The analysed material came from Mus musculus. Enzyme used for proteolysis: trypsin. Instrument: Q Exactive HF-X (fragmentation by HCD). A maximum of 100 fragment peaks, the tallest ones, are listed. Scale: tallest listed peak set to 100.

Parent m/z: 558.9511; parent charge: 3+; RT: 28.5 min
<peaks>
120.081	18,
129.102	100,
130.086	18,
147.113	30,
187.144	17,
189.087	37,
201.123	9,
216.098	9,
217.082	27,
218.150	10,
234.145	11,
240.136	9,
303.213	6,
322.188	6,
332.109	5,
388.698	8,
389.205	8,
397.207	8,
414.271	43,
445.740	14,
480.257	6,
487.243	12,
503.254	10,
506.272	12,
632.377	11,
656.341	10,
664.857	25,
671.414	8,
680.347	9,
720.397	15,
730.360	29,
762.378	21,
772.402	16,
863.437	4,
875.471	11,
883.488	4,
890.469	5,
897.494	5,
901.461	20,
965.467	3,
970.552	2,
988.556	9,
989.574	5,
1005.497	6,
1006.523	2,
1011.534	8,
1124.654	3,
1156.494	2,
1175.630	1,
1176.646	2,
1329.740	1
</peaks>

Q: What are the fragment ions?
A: 147.11 = y1, 303.21 = y2, 632.38 = y5, 897.49 = y7, 1011.53 = y8, 506.27 = y8^2+, 664.86 = y11^2+, 772.40 = y13^2+, 129.10 = y1-18, 130.09 = y1-17, 656.34 = y11-17^2+, 120.08 = imm. F

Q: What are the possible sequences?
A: MSQGFINQHTVERK
Confidence in the match: very strong
Other contenders: -

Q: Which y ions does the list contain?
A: y1, y2, y5, y7, y8, y11 and y13.

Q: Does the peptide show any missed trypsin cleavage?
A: 1 (after R13).